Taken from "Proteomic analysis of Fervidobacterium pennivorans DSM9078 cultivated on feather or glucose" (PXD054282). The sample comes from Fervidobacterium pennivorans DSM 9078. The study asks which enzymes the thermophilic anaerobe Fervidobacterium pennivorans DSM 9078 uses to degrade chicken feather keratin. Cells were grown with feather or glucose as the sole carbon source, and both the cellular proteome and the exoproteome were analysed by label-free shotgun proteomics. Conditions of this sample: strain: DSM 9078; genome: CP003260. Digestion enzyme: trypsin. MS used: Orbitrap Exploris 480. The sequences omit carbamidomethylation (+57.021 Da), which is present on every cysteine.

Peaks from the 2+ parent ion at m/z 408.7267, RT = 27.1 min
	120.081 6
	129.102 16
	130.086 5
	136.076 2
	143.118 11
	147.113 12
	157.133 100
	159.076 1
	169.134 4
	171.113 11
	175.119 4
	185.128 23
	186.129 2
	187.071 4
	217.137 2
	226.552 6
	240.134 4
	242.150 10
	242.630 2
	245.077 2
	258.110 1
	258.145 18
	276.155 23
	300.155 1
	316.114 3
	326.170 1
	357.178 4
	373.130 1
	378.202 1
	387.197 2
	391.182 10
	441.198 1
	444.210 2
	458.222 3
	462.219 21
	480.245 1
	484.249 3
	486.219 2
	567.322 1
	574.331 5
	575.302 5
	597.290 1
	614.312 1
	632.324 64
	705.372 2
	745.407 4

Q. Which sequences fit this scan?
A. ALGIADEK
How sure: 99%

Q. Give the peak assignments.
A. a2 = 157.133, y6 = 632.324, y2 = 276.155, b2 = 185.128, y4 = 462.219, y2-H2O = 258.145, y1-H2O = 129.102, y1 = 147.113, internal LG-CO = 143.118, internal LG = 171.113, b3 = 242.150, y3 = 391.182, y1-NH3 = 130.086, y5 = 575.302, y7 = 745.407, internal AD = 187.071, internal GIAD = 357.178, internal ADE = 316.114, internal DE = 245.077, b2 isotope = 186.129, y4-H2O = 444.210, internal IAD = 300.155, internal AD-CO = 159.076, y6-H2O = 614.312